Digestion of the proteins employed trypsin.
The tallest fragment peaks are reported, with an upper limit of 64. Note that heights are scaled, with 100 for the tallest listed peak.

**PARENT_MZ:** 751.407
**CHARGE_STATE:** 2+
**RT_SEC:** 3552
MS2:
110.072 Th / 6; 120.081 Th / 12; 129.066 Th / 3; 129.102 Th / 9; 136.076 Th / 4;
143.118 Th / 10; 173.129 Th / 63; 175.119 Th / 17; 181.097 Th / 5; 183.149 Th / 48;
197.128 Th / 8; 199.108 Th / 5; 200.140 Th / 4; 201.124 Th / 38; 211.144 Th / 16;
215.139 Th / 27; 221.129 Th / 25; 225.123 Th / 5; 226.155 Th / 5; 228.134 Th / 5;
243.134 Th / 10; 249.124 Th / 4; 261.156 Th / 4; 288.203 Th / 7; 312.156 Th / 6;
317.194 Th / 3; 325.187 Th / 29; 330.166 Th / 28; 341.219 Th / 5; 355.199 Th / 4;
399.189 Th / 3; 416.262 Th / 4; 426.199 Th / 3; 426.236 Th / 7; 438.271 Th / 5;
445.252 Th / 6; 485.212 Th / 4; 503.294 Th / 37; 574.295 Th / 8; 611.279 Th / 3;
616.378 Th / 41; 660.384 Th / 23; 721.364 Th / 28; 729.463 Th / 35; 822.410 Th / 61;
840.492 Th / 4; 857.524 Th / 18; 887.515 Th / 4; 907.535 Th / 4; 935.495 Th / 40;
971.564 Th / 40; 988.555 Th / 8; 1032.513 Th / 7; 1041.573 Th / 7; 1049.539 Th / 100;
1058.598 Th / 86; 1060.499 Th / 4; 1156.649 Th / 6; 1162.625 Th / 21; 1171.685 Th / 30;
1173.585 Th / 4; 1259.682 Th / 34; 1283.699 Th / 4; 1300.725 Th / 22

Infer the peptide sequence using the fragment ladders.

Precursor neutral mass is 1500.799 Da (m/z 751.407, charge state 2+).

y series read C-terminus first; origin at water plus a proton (19.018):
y1 175.119: +156.101 = R
y3 317.194: +142.075 = a gap consistent with A + A
y4 445.252: +128.058 = Q
y5 574.295: +129.043 = E
y6 721.364: +147.069 = F
y7 822.410: +101.046 = T
y8 935.495: +113.085 = L/I
y9 1049.539: +114.044 = N
y10 1162.625: +113.086 = L/I
y11 1259.682: +97.057 = P
Intact peptide (MH+) less the final y ion: 242.12 = a gap that could be E + L/I, or K + N

Reading, N- to C-terminus: [242.12 Da]PLNLTFEQ[142.075 Da]R (unresolved stretches are given as masses). L stands for leucine or isoleucine, which have the same mass.

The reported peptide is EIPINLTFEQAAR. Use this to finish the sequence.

The gap of 242.12 is EI, calculated 242.127.
The gap of 142.075 is AA, calculated 142.074.
Peptide mass: 1500.794 Da (calculated).

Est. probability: 0.99
Peak identities: 1049.539 y9; 822.410 y7; 935.495 y8; 1259.682 y11; 325.187 int. PIN; 721.364 y6; 215.139 a2; 1162.625 y10; 175.119 y1; 120.081 Imm-F; 243.134 b2; 574.295 y5; 1032.513 y9-NH3; 445.252 y4; 341.219 int. INL; 225.123 b2-H2O; 438.271 int. IPIN; 317.194 y3
Another precursor seems to contribute: SIELSNQIISQLR (2+, m/z 750.92): 201.124 b2; 288.203 y2; 330.166 b3; 416.262 y3; 503.294 y4; 616.378 y5; 729.463 y6; 857.524 y7; 971.564 y8; 1058.598 y9; 1171.685 y10; 1300.725 y11